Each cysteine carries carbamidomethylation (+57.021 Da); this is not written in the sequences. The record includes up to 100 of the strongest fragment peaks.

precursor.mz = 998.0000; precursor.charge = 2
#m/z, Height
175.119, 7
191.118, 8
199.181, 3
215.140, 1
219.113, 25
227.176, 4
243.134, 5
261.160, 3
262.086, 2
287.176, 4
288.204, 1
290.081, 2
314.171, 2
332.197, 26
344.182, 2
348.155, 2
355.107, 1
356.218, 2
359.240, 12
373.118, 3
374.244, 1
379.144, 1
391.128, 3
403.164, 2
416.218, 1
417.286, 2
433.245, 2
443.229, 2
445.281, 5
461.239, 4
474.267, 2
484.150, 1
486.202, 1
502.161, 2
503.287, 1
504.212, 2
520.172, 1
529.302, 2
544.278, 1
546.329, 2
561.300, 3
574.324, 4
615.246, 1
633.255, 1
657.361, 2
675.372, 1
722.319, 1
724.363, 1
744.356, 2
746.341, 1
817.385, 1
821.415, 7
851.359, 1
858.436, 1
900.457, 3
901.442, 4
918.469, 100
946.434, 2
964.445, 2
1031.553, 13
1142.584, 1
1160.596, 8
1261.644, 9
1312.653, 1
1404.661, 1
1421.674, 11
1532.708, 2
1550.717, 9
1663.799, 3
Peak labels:
m/z 175.119: y1
m/z 288.204: y2
m/z 359.240: y3
m/z 474.267: y4
m/z 561.300: y5
m/z 724.363: y6
m/z 821.415: y7
m/z 918.469: y8
m/z 1031.553: y9
m/z 1160.596: y10
m/z 1261.644: y11
m/z 1421.674: y12
m/z 1550.717: y13
m/z 1663.799: y14
m/z 219.113: b2
m/z 332.197: b3
m/z 445.281: b4
m/z 574.324: b5
m/z 964.445: b8
m/z 544.278: y5-NH3
m/z 900.457: y8-H2O
m/z 901.442: y8-NH3
m/z 1142.584: y10-H2O
m/z 1532.708: y13-H2O
m/z 817.385: b7-H2O
m/z 946.434: b8-H2O
m/z 191.118: a2
m/z 417.286: a4
m/z 546.329: a5
m/z 199.181: internal LL-CO
m/z 215.140: internal LE-CO
m/z 227.176: internal LL
m/z 243.134: internal LE
m/z 261.160: internal FL
m/z 262.086: internal CT
m/z 290.081: internal EC
m/z 344.182: internal TEL
m/z 348.155: internal PYS
m/z 356.218: internal LLE
m/z 373.118: internal ECT-H2O
m/z 374.244: internal FLL
m/z 391.128: internal ECT
m/z 403.164: internal LEC
m/z 503.287: internal FLLE
m/z 504.212: internal LECT
m/z 520.172: internal ECTE
Sequence: AFLLECTELPPYSDAIR (very strong, 99%)
Modifications: only the fixed ones | Calculated mass: 1993.9819 Da | Explained intensity: 89% | Neutral mass: 1993.985 Da | Order not shown by the fragments: A1-F2

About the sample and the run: Digested with trypsin. Measured on Q Exactive.